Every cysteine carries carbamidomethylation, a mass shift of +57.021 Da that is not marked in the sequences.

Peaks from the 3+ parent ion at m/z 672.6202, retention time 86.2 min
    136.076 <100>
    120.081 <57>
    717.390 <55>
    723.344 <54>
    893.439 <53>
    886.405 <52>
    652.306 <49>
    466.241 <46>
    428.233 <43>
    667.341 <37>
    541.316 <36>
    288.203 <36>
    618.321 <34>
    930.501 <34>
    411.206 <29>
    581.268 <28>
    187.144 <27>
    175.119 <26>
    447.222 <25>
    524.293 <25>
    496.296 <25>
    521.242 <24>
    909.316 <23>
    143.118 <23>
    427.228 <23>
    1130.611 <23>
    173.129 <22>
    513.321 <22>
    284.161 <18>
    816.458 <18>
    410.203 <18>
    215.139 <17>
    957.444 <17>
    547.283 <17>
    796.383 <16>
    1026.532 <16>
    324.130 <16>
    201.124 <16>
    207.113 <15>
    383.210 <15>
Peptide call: GHEYFCDVDPEYITDR
Estimated confidence: 90%
Modified residues: only the fixed ones | Calculated monoisotopic mass: 2014.8367 Da | Precursor mass error: +1.0 ppm | Intensity explained: 29% | Backbone bonds with an ion: 6 of 15
Matched peaks:
120.08 imm(F)
136.08 imm(Y)
175.12 y1
324.13 b3
447.22 y7++
667.34 y5
796.38 y6
893.44 y7
909.32 b7

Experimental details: Protease: trypsin. Fragmentation technique: HCD.